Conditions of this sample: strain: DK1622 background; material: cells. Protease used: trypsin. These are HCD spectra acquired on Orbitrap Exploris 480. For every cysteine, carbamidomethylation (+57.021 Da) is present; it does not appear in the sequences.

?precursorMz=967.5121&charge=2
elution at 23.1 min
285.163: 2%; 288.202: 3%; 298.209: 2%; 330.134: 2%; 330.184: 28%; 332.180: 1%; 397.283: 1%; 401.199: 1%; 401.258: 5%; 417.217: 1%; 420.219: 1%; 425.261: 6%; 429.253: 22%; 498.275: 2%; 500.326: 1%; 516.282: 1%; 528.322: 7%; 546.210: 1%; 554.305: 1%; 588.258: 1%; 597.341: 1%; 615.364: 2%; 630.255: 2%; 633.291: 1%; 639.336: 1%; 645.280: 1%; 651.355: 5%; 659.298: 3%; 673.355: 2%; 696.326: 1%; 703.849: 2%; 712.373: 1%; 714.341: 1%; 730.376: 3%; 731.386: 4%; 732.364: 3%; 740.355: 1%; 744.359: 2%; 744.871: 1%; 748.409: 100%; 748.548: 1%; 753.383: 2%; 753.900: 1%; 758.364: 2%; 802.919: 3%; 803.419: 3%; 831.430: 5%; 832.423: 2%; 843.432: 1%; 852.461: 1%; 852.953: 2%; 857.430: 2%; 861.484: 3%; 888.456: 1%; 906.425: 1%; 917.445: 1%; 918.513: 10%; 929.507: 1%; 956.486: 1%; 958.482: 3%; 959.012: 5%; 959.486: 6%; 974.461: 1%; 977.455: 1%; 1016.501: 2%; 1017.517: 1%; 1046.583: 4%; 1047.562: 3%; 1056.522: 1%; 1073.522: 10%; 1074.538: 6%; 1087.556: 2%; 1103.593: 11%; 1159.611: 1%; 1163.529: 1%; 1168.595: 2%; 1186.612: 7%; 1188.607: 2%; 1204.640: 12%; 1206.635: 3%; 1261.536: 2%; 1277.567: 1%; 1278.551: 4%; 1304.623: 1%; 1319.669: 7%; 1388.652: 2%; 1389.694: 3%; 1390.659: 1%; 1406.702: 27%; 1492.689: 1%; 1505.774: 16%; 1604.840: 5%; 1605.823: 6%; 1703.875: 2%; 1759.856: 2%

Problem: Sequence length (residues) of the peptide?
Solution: The peptide is 18 residues long.

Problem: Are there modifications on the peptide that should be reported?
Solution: Negative.

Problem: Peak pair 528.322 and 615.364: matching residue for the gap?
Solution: Taking the difference yields 87.042, in agreement with serine (S), residue mass 87.032.

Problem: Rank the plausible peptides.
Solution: {"VMVVVSDTGQGIPPEHLR": "99%"}

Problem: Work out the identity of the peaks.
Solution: {"288.202": "y(2)", "298.209": "internal VVV", "330.184": "b(3)", "401.258": "a(4)", "425.261": "y(3)", "429.253": "b(4)", "500.326": "a(5)", "528.322": "b(5)", "554.305": "y(4)", "597.341": "b(6)-18", "615.364": "b(6)", "651.355": "y(5)", "703.849": "y(13)^2", "712.373": "b(7)-18", "730.376": "b(7)", "731.386": "y(6)-17", "744.871": "y(14)-17^2", "748.409": "y(6)", "753.383": "y(14)^2", "802.919": "y(15)^2", "803.419": "y(15)^2 M+1", "831.430": "b(8)", "852.461": "y(16)^2", "861.484": "y(7)", "888.456": "b(9)", "918.513": "y(8)", "959.012": "precursor-17^2", "1016.501": "b(10)", "1046.583": "y(9)", "1056.522": "b(11)-17", "1073.522": "b(11)", "1103.593": "y(10)", "1168.595": "b(12)-18", "1186.612": "b(12)", "1204.640": "y(11)", "1319.669": "y(12)", "1389.694": "y(13)-17", "1406.702": "y(13)", "1505.774": "y(14)", "1604.840": "y(15)", "1703.875": "y(16)"}